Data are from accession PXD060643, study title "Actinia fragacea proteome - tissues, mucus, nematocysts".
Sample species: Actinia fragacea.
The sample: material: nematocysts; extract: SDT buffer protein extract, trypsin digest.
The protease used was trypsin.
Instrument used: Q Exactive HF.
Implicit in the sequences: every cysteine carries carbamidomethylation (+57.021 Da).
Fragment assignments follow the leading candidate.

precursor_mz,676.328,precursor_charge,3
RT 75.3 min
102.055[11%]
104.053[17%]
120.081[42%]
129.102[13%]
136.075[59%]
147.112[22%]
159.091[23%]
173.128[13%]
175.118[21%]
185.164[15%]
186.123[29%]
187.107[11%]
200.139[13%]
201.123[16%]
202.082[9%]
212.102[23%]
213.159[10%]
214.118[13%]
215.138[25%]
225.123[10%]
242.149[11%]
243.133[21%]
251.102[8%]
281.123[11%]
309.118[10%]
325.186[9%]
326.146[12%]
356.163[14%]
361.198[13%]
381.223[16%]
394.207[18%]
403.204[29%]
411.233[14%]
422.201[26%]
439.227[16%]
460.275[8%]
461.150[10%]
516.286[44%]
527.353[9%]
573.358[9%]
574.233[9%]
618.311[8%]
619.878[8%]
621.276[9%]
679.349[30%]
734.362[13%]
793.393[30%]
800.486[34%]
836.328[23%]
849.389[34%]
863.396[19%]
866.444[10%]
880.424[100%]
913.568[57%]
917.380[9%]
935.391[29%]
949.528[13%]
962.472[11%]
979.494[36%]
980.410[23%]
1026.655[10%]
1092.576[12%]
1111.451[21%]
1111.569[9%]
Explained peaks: 102.055 is imm E, 120.081 is imm F, 136.075 is imm Y, 173.128 is a2, 175.118 is y1, 185.164 is internal VL-CO, 187.107 is internal VS, 201.123 is b2, 202.082 is internal SN, 213.159 is internal VL, 403.204 is y3, 461.150 is internal SDEE, 516.286 is y4, 574.233 is b5, 679.349 is y5, 793.393 is y6, 836.328 is b7, 863.396 is y7-NH3, 880.424 is y7, 917.380 is b8-H2O, 935.391 is b8, 962.472 is y8-NH3, 979.494 is y8, 1092.576 is y9
Candidates, best first:
1. LSDEEFDVLVSNYINNR: secure
PTMs: none
Matched intensity: 47%
Backbone bonds with an ion: 11 of 16
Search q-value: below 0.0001
Protein match: Myosin-2 essential light chain-like (LOC116291873, A0A6P8HQL0)
Precursor neutral mass: 2025.962 Da
Order taken from the database: L1-S2, D3-E5, F6-D7